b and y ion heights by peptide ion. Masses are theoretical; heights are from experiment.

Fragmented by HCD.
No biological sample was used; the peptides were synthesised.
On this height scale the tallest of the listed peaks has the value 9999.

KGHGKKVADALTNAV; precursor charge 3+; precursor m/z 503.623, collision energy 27
696.391 9999 "b14++"
660.873 9970 "b13++"
118.086 2944 "y1"
553.327 2856 "b11++"
603.851 2715 "b12++"
189.123 1394 "y2"
496.785 438 "b10++"
323.183 259 "b3"
461.267 211 "b9++"
508.299 144 "b5"
303.166 109 "y3"
403.753 108 "b8++"
186.124 104 "b2"
318.701 93 "b6++"
921.526 81 "b9"
368.235 77 "b7++"
992.564 58 "b10"
588.335 57 "y6"
1105.648 54 "b11"
806.500 52 "b8"
636.394 51 "b6"
735.462 48 "b7"
380.204 43 "b4"
404.214 28 "y4"

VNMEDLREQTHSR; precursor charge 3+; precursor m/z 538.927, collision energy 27
701.331 9999 "y11++"
758.352 7240 "y12++"
635.810 3364 "y10++"
513.776 2566 "y8++"
571.289 2302 "y9++"
214.119 2052 "b2"
457.234 273 "y7++"
494.232 157 "b8++"
175.119 151 "y1"
345.159 149 "b3"
399.210 122 "y3"
757.359 112 "y6"
628.316 99 "y5"
589.229 75 "b5"
262.151 73 "y2"
250.632 54 "y4++"
677.314 54 "b11++"
200.109 46 "y3++"
474.202 45 "b4"
720.830 31 "b12++"

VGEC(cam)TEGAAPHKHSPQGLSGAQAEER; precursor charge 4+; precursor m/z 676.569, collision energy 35
847.390 9999 "y8"
760.358 7040 "y7"
504.241 5390 "y4"
868.733 5082 "y25+++"
632.300 4648 "y5"
914.956 4431 "y17++"
157.097 4306 "b2"
1017.496 3901 "y10"
304.162 3657 "y2"
621.807 3239 "y12++"
806.712 3103 "y23+++"
1242.607 2429 "y12"
286.140 2400 "b3"
753.368 2363 "y22+++"
175.119 2224 "y1"
610.306 1919 "y17+++"
950.475 1665 "y18++"
703.337 1483 "y6"
1014.504 1423 "y20++"
433.204 1402 "y3"
866.430 1301 "y16++"
733.853 1243 "y14++"
960.474 1212 "y9"
797.900 1188 "y15++"
1079.025 1110 "y21++"
843.719 1055 "b25+++"
1129.549 986 "y22++"
1329.639 984 "y13"
849.726 807 "y24+++"
316.654 757 "y5++"
719.686 716 "y21+++"
446.170 704 "b4"

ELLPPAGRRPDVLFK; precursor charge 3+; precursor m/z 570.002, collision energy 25
676.893 9999 "y12++"
733.436 4213 "y13++"
243.134 4111 "b2"
781.446 2148 "b14++"
147.113 1410 "y1"
707.912 832 "b13++"
628.367 792 "y11++"
601.836 495 "b11++"
356.218 452 "b3"
294.181 379 "y2"
789.978 365 "y14++"
506.334 341 "y4"

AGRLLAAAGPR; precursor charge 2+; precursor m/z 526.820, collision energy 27
768.473 9999 "y8"
542.305 8842 "y6"
285.167 7904 "b3"
655.389 6991 "y7"
781.468 6987 "b9"
724.446 5912 "b8"
471.267 3877 "y5"
653.409 3437 "b7"
175.119 2876 "y1"
329.193 2783 "y3"
400.230 2143 "y4"
878.521 1511 "b10"
272.172 1301 "y2"
582.372 1299 "b6"
511.335 1218 "b5"
398.251 1010 "b4"
129.066 753 "b2"

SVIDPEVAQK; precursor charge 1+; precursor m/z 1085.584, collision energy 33
671.372 9999 "y6"
346.208 2712 "y3"
445.277 2326 "y4"
740.383 1363 "b7"
415.219 1269 "b4"
641.314 1262 "b6"
786.399 1196 "y7"
187.108 1188 "b2"
811.420 840 "b8"
275.171 773 "y2"
899.483 558 "y8"
147.113 464 "y1"
939.478 352 "b9"
574.320 337 "y5"
300.192 283 "b3"

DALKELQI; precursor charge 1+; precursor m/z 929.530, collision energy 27
670.377 9999 "b6"
557.293 9228 "b5"
798.436 5883 "b7"
630.382 2932 "y5"
300.155 2214 "b3"
428.250 1965 "b4"
743.466 1341 "y6"
187.071 655 "b2"
814.503 646 "y7"
260.160 441 "y2"
373.245 219 "y3"

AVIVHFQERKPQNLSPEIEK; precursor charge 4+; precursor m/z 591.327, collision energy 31
731.399 9999 "y18+++"
660.681 7250 "y16+++"
693.704 5663 "y17+++"
171.113 3945 "b2"
615.335 2805 "y5"
147.113 2218 "y1"
702.367 1398 "y6"
921.989 1355 "y15++"
284.197 1340 "b3"
764.422 950 "y19+++"
276.155 920 "y2"
389.239 871 "y3"
614.995 735 "y15+++"
848.455 646 "y14++"
990.518 632 "y16++"
308.171 615 "y5++"
577.806 442 "y10++"
987.531 399 "b17++"
815.451 386 "y7"
874.484 293 "b15++"
518.282 291 "y4"
784.426 276 "y13++"
719.904 253 "y12++"
929.494 206 "y8"
717.404 199 "b12++"
383.265 171 "b4"
351.687 151 "y6++"
540.801 147 "b9++"
480.272 111 "y12+++"

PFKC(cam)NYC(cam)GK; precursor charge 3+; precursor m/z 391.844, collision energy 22
538.736 9999 "y8++"
465.202 2514 "y7++"
364.165 1915 "y3"
527.228 1391 "y4"
801.302 1260 "y6"
204.134 507 "y2"
533.254 420 "b4"
641.271 412 "y5"
245.128 292 "b2"
147.113 277 "y1"
267.131 222 "b4++"
405.684 217 "b6++"
264.118 185 "y4++"
514.210 184 "b8++"
324.152 174 "b5++"
401.155 160 "y6++"
485.699 130 "b7++"
373.223 122 "b3"
647.297 82 "b5"
810.360 57 "b6"
182.586 34 "y3++"

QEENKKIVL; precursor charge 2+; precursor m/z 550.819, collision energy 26
485.272 9999 "b8++"
231.170 5068 "y2"
870.468 3584 "b7"
843.530 2519 "y7"
435.738 2107 "b7++"
258.108 1460 "b2"
757.384 995 "b6"
486.790 780 "y8++"
472.349 733 "y4"
714.487 625 "y6"
422.269 508 "y7++"
600.444 491 "y5"
357.747 486 "y6++"
387.151 439 "b3"
629.289 419 "b5"
132.102 401 "y1"

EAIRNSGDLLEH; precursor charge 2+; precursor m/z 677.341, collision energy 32
156.077 9999 "y1"
1198.606 5815 "b11"
843.396 4545 "b8"
1069.564 3393 "b10"
956.480 2859 "b9"
285.119 2359 "y2"
511.287 743 "y4"
398.203 608 "y3"
612.820 277 "y11++"
478.743 245 "b9++"
470.272 240 "b4"
422.201 212 "b8++"
201.087 166 "b2"
884.411 153 "y8"
683.336 142 "y6"
584.315 130 "b5"
728.369 120 "b7"
577.302 103 "y10++"
671.347 92 "b6"
770.368 90 "y7"
1040.512 79 "y9"
1153.596 78 "y10"
535.285 42 "b10++"
599.807 39 "b11++"
626.314 37 "y5"
520.760 35 "y9++"